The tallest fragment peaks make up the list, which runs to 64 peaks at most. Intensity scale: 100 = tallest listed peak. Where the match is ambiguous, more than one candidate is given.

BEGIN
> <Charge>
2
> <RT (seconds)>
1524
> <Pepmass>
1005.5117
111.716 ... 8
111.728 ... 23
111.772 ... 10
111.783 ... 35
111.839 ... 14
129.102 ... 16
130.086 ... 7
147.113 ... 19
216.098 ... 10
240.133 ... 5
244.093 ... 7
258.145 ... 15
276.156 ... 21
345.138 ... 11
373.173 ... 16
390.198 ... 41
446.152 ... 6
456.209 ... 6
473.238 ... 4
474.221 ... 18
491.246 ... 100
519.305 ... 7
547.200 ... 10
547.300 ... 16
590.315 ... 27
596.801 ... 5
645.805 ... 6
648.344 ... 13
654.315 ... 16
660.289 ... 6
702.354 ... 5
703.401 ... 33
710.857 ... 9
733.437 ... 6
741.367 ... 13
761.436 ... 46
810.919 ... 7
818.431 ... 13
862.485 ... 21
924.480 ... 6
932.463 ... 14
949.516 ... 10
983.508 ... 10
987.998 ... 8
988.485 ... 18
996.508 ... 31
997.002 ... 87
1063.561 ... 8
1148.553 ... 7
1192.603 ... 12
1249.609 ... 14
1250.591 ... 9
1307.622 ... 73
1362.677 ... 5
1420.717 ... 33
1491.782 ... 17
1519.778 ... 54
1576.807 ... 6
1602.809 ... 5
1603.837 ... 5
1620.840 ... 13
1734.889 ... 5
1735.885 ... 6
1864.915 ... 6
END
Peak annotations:
y(1) 147.11
y(2) 276.16
y(3) 390.20
y(4) 491.25
y(5) 590.32
y(6) 703.40
y(7) 818.43
y(10) 1148.55
y(11) 1249.61
y(12) 1362.68
y(14) 1576.81
b(4) 547.30
b(5) 648.34
b(6) 761.44
b(7) 862.49
b(8) 949.52
b(9) 1063.56
b(10) 1192.60
b(10)^2+ 596.80
b(11) 1307.62
b(11)^2+ 654.32
b(12) 1420.72
b(12)^2+ 710.86
b(13) 1519.78
b(14) 1620.84
b(14)^2+ 810.92
b(15) 1734.89
b(16)^2+ 932.46
y(1)-18 129.10
y(1)-17 130.09
y(2)-18 258.15
y(3)-17 373.17
y(4)-18 473.24
y(4)-17 474.22
b(11)-17^2+ 645.81
b(12)-17^2+ 702.35
b(14)-18 1602.81
a(4) 519.31
a(6) 733.44
a(13) 1491.78
precursor-18^2+ 996.51
precursor-17^2+ 997.00
int TN 216.10
int NE 244.09
int SNED 446.15
b(15) isotope 1735.89
Best candidate: RYNITITSNEDLVTNEK
Probability: 99%
Calculated mass: 2009.0065 Da; Precursor error: +1.1 ppm; Intensity explained: 82%; Bond coverage: 14 of 16; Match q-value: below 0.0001; Protein match: Long-chain-fatty-acid--CoA ligase (Celly_2547, F0RIM0); Location: 509-525; Residues whose order the peaks leave open: R1-N3

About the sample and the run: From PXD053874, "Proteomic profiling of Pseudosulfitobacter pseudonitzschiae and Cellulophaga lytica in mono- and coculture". The study's record names Cellulophaga lytica and Pseudosulfitobacter pseudonitzschiae. Sample details: material: cells from agar colonies; medium: RMAR agar (1.2% agar). The digestion used trypsin. Instrument: Orbitrap Exploris 480; fragmentation: HCD.